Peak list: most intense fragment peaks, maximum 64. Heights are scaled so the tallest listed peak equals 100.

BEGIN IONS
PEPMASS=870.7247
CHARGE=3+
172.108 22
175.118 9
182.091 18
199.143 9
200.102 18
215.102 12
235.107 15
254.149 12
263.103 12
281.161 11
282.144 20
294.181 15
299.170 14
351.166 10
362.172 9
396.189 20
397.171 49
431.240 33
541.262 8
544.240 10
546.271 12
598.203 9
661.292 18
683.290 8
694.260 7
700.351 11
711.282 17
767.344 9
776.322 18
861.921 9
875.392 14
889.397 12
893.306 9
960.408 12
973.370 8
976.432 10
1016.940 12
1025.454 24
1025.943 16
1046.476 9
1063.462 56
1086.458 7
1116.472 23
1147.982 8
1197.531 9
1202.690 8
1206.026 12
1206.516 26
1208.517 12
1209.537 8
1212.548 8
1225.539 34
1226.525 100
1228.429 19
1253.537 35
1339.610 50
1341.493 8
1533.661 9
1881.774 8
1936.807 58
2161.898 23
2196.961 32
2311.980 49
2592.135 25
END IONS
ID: QAVDFLC[Carbamidomethyl]NEGHIYSTVDDDHFK, probability 99%
Mods: carbamidomethylation on C7; Molecular formula: C114H164N30O39S; Theoretical neutral mass: 2609.1493 Da; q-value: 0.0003; Source protein: Replication protein A 32 kDa subunit (Rpa2, Q62193); Location: 244-265; Organism: Mus musculus; Measured neutral mass: 2609.152 Da; Order taken from the database: Q1-A2, C7-E9, G10-H11, F21-K22
Labelled peaks: a2 172.108; b2-H2O 182.091; b2 200.102; int. VD 215.102; int. DF-CO 235.107; int. DF 263.103; b3-H2O 281.161; b3-NH3 282.144; y2 294.181; b3 299.170; int. VDF 362.172; b4-H2O 396.189; b4-NH3 397.171; y3 431.240; b5-NH3 544.240; y4 546.271; y5 661.292; y13^2+ 767.344; y6 776.322; y7 875.392; y16-NH3^2+ 960.408; y8 976.432; y17-NH3^2+ 1016.940; y17^2+ 1025.454; y9 1063.462; b10-H2O 1116.472; y19-NH3^2+ 1147.982; y20-NH3^2+ 1197.531; y20^2+ 1206.026; y10-H2O 1208.517; y10 1226.525; b11-H2O 1253.537; y11 1339.610; y16 1936.807; b19-H2O 2161.898; y18 2196.961; y19 2311.980

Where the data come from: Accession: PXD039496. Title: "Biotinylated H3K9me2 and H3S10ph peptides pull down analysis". Sample: Mus musculus. Experimental condition: strain: EGFP-SSC cell line; material: spermatogonial stem cell lysate; treatment: H3S10ph peptide bait; time: 48 h differentiation co-culture; extract: biotin-streptavidin peptide pull-down, on-bead digest. Enzyme: trypsin. Recorded on Orbitrap Fusion Lumos. Charge deconvolution was applied to those fragments whose charge was readable.